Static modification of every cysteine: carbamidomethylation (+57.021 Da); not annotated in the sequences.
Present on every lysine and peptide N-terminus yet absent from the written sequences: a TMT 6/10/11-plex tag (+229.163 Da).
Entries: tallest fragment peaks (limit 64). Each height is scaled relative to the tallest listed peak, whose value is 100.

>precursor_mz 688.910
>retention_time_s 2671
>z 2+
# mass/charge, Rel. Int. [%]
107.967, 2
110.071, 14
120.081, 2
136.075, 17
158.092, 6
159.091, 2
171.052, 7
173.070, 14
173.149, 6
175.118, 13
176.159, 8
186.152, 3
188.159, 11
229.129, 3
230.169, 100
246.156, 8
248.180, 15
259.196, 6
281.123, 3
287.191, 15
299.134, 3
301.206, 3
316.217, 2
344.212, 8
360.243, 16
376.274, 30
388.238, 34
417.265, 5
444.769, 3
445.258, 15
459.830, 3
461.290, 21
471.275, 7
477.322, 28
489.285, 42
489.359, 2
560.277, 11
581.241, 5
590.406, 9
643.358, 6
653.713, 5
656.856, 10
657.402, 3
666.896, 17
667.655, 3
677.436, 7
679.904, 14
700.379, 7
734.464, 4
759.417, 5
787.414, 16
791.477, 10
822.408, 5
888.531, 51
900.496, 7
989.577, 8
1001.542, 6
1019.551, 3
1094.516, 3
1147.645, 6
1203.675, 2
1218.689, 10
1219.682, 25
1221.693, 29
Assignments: cleaved tag = 230.17, b1 = 301.21, y1 = 376.27, a3 = 445.26, y2 = 477.32, y3 = 590.41, y4 = 677.44, precursor-H2O^2+ = 679.90, b5 = 700.38, a6 = 759.42, b6 = 787.41, y5 = 791.48, b7 = 900.50, b8 = 1001.54
Candidate: AGDLNSITK (confidence 99%)
Calculated mass: 1375.8077 Da
Share of listed intensity explained: 34%
Bonds covered: 6 of 8
Protein: A-kinase anchor protein 6 (Akap6, Q2VEB4)
Location: 1437-1445
Precursor neutral mass: 1375.805 Da
Order taken from the database: G2-L4

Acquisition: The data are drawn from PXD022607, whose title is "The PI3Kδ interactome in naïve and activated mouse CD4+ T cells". Organism of origin: Mus musculus. Conditions of this sample: material: CD4+ T cell blasts; extract: streptavidin affinity purification; mixed: p110δ-AviTag vs control pull-down, unstimulated vs TCR-stimulated. Proteolysis: trypsin. Fragmentation was carried out by HCD, with Q Exactive Plus as the instrument.